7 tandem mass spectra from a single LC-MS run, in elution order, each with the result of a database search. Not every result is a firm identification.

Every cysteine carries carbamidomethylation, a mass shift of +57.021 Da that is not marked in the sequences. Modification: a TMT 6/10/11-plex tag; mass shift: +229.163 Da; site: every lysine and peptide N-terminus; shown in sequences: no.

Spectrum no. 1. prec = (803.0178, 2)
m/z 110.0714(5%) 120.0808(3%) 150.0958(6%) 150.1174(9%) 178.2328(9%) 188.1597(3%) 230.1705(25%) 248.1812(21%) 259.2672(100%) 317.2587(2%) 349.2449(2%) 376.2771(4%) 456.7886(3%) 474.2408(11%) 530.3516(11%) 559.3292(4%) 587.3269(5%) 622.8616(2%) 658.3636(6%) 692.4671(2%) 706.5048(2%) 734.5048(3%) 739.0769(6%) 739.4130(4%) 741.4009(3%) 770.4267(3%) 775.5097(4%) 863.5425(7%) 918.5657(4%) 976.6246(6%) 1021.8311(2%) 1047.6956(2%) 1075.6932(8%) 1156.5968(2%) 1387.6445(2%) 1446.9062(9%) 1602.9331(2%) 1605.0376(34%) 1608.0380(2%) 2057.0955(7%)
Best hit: FKEIVPGK
Match confidence: favoured
Could also be: none
Assigned peaks: 120.0808 = Imm-F; 230.1705 = cleaved tag; 349.2449 = a1; 376.2771 = y1; 530.3516 = y3; 706.5048 = a2; 734.5048 = b2; 863.5425 = b3; 976.6246 = b4; 1047.6956 = a5; 1075.6932 = b5; 1605.0376 = precursor

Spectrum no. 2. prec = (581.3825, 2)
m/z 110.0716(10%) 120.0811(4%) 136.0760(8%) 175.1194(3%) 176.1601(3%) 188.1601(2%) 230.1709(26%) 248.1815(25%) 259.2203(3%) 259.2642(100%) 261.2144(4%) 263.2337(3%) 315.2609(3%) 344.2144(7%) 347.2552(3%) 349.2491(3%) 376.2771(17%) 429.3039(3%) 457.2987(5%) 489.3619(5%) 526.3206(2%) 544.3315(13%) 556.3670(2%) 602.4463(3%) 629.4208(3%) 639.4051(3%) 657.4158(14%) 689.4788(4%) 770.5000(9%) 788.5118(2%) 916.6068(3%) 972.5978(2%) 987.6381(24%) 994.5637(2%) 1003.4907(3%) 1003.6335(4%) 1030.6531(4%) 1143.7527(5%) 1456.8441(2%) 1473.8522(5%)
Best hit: unassigned

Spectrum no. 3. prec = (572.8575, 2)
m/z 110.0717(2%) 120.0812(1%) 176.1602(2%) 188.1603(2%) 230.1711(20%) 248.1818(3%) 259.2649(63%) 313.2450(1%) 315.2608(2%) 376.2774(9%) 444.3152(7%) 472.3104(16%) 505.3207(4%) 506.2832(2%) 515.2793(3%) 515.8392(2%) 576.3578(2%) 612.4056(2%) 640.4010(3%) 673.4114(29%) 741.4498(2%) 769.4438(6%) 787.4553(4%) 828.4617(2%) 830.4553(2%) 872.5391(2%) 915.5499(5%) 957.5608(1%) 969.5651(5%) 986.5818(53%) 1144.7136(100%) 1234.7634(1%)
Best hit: none found

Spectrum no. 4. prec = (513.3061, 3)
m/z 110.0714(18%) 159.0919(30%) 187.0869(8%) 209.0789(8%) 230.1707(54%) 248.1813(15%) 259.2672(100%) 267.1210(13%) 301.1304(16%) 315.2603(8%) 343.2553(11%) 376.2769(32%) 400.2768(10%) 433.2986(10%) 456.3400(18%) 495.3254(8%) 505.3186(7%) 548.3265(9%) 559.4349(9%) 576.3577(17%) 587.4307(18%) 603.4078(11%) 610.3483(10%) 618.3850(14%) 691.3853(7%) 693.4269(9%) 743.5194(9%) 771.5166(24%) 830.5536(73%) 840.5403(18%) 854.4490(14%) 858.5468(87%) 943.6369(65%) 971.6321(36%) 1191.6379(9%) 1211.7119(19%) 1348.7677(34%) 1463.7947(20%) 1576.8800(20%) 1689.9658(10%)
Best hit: ILFLPDQHLGR
Match confidence: outside chance
Could also be: none
Assigned peaks: 110.0714 = Imm-H; 230.1707 = cleaved tag; 315.2603 = a1; 343.2553 = b1; 456.3400 = b2; 603.4078 = b3; 610.3483 = y5

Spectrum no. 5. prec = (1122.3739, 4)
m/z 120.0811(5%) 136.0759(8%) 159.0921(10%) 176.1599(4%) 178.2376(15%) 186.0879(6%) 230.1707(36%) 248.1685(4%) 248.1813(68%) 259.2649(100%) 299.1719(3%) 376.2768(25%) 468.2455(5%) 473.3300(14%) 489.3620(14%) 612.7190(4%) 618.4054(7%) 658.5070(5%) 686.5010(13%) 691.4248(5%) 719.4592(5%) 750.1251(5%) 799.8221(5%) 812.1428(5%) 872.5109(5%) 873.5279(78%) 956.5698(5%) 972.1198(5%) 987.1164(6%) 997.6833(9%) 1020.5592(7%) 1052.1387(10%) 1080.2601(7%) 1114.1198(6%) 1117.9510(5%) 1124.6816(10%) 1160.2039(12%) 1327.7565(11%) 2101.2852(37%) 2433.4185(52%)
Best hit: unassigned
Some peaks fit a peptide that may have been co-isolated: VKPLTPPDRPVLSIEFANYGQAEWANLM(ox)PGTEIK (4+), giving 376.2768 = y1; 489.3620 = y2; 618.4054 = y3; 686.5010 = b2; 873.5279 = y6; 997.6833 = b5; 1020.5592 = y7; 2101.2852 = b15; 2433.4185 = b18

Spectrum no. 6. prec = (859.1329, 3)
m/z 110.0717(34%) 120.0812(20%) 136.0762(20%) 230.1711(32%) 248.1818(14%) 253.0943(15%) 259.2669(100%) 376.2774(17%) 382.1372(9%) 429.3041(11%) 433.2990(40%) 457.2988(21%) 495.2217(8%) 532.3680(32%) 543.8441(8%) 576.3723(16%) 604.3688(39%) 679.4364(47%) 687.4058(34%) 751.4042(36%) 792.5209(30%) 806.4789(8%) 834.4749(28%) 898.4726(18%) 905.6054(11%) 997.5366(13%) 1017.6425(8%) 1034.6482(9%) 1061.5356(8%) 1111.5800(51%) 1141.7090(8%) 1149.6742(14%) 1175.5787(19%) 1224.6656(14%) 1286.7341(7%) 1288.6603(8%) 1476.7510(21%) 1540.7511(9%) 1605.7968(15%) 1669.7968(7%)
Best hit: no confident match
Some peaks fit a peptide that may have been co-isolated: GGIFM(ox)FYNIHDELLFVGK (3+), giving 376.2774 = y1; 433.2990 = y2; 457.2988 = b3; 532.3680 = y3; 604.3688 = b4; 679.4364 = y4; 751.4042 = b5; 792.5209 = y5; 898.4726 = b6; 905.6054 = y6; 1034.6482 = y7; 1061.5356 = b7; 1149.6742 = y8; 1175.5787 = b8; 1286.7341 = y9; 1288.6603 = b9; 1540.7511 = b11; 1669.7968 = b12

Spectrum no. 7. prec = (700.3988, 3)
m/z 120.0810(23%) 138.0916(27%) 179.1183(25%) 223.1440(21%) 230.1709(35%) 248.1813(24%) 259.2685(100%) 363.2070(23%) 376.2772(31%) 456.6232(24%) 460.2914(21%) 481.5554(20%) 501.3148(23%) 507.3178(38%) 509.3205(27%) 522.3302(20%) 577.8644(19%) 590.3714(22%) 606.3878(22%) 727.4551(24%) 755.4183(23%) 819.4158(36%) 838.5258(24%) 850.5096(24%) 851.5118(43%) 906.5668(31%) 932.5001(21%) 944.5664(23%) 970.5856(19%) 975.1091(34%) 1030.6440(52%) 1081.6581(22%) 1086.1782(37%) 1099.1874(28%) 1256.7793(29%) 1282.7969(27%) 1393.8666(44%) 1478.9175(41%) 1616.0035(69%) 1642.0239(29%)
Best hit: none found

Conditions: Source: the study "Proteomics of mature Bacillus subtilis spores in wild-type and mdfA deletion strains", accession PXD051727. The biological source of the sample is Bacillus subtilis PY79. Experimental condition: strain: PY79; material: mature spores; extract: high pH reversed-phase peptide fraction; fraction: 7. Cleaved with trypsin. The peptides were measured on Orbitrap Fusion.